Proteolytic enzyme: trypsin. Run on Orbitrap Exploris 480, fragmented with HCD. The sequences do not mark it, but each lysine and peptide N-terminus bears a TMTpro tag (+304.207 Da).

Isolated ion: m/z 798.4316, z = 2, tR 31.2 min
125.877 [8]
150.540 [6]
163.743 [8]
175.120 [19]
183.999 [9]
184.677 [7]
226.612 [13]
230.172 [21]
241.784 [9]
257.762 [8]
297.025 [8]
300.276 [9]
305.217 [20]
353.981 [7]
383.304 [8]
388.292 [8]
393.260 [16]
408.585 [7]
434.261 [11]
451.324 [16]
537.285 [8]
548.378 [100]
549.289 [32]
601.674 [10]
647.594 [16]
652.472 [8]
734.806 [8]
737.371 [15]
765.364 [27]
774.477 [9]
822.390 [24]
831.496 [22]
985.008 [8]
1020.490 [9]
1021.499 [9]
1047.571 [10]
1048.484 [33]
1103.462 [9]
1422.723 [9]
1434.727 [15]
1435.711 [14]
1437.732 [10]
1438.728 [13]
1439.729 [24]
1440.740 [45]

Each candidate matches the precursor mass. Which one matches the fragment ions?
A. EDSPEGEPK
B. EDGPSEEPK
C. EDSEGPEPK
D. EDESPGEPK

C
For the b and y ions, the match counts are 6 for A, 6 for B, 10 for C and 8 for D.

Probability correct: 0.99
Peak labels:
- 451.324: y1 +K
- 548.378: y2 +P
- 774.477: y4 +PE
- 831.496: y5 +G
- 1047.571: y7 +SE
- 434.261: b1 +E
- 549.289: b2 +D
- 765.364: b4 +SE
- 822.390: b5 +G
- 1048.484: b7 +PE
- 737.371: a4
- 1020.490: a7
- 305.217: tag ion
- 1021.499: a7 isotope